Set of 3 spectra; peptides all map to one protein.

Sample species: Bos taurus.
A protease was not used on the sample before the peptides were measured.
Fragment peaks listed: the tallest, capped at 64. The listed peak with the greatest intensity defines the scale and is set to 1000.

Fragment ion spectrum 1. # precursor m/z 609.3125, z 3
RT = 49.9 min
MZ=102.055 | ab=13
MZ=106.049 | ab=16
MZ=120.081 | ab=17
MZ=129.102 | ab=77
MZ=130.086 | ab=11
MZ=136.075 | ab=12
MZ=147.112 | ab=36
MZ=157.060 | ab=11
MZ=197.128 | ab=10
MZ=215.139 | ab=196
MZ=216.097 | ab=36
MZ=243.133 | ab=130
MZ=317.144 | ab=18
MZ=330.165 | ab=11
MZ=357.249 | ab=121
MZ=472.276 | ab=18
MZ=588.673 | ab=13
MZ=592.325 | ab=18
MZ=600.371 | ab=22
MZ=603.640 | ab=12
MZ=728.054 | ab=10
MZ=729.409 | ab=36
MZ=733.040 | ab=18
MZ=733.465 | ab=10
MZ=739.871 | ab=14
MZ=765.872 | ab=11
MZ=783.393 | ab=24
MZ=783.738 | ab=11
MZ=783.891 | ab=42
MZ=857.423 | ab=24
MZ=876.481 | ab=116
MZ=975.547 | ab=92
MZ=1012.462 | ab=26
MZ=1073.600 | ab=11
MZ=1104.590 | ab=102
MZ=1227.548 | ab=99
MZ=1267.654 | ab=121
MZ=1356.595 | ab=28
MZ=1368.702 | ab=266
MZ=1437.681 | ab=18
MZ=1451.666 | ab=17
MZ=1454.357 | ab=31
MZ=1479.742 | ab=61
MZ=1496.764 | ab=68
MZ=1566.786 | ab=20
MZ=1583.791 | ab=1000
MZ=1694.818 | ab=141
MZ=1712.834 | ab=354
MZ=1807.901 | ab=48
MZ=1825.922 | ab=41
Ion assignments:
ion	m/z
y13	1583.791
y14	1712.834
y11	1368.702
a2	215.139
y14-H2O	1694.818
b2	243.133
y3	357.249
y10	1267.654
y7	876.481
y9	1104.590
y8	975.547
y1-H2O	129.102
y12	1496.764
y12-NH3	1479.742
y13-NH3^2	783.891
precursor	1825.922
int(SQ)	216.097
y6	729.409
y1	147.112
y13-H2O^2	783.393
y5	600.371
y4	472.276
int(SQT)	317.144
b12-H2O	1451.666
F immonium	120.081
E immonium	102.055
precursor-NH3^3	603.640
Y immonium	136.075
y1-NH3	130.086
b3	330.165
Interpretation: LESQTYEVFEKDPIK
Estimated confidence: 99%

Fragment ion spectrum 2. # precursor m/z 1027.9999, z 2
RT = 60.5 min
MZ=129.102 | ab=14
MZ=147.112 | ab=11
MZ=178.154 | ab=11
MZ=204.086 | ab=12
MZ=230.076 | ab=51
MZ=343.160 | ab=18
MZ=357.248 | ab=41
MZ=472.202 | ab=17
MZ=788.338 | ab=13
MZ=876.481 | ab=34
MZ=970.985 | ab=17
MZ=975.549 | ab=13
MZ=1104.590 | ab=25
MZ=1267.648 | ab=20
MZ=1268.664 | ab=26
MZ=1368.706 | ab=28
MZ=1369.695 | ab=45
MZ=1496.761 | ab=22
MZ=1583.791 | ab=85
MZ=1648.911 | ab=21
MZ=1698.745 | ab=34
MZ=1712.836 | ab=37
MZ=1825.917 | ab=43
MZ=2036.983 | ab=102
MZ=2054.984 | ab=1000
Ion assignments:
ion	m/z
precursor	2054.984
y13	1583.791
b2	230.076
y15	1825.917
y3	357.248
y14	1712.836
y7	876.481
b14	1698.745
y11	1368.706
y9	1104.590
y12	1496.761
y10	1267.648
b3	343.160
b4	472.202
y1-H2O	129.102
b7	788.338
y8	975.549
y1	147.112
Interpretation: DNLESQTYEVFEKDPIK
Estimated confidence: 99%

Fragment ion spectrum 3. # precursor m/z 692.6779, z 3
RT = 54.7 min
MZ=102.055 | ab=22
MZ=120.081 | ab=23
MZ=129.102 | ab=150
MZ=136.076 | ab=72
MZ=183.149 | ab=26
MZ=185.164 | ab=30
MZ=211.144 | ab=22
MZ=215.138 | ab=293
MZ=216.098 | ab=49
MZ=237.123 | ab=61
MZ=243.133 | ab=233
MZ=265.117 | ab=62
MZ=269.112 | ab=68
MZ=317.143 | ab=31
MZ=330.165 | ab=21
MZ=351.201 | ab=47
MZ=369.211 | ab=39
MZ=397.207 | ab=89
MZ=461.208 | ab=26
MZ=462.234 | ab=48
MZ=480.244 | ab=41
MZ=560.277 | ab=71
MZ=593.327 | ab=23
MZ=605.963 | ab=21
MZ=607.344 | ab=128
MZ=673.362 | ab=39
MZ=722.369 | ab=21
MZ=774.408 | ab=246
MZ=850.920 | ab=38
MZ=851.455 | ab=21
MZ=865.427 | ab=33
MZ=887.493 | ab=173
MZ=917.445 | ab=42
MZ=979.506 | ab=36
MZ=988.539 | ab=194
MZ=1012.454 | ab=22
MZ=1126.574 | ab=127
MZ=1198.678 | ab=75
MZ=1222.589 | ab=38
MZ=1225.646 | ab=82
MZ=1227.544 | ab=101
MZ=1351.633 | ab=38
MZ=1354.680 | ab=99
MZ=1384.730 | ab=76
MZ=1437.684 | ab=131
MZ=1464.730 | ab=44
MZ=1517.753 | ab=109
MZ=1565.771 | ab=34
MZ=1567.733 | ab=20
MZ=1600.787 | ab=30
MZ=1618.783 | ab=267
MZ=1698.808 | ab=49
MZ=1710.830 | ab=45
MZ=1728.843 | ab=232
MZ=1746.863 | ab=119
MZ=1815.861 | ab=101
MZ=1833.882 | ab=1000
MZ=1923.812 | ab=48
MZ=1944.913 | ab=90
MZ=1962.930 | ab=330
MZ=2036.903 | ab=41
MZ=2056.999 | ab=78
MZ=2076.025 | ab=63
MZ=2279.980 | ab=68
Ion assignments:
ion	m/z
y15	1833.882
y16	1962.930
a2	215.138
y13	1618.783
b2	243.133
y14-H2O	1728.843
y5	607.344
y9	1126.574
y14	1746.863
y12	1517.753
y15-H2O	1815.861
y16-H2O	1944.913
y3	397.207
y10	1225.646
Y immonium	136.076
y2	269.112
int(TY)	265.117
int(TY-CO)	237.123
int(SQ)	216.098
y15^2	917.445
y8	979.506
int(SQT)	317.143
y13-H2O	1600.787
int(PI-CO)	183.149
F immonium	120.081
E immonium	102.055
int(PI)	211.144
y6	722.369
b3	330.165
Interpretation: LESQTYEVFEKDPIKYS
Estimated confidence: 99%

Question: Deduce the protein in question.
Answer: Protein arginine N-methyltransferase 5 (PRMT5, A7YW45).

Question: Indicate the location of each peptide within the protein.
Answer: DNLESQTYEVFEKDPIK (317-333), LESQTYEVFEKDPIK (319-333), LESQTYEVFEKDPIKYS (319-335).

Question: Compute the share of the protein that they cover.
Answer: 19 of 637 amino acid residues (3%).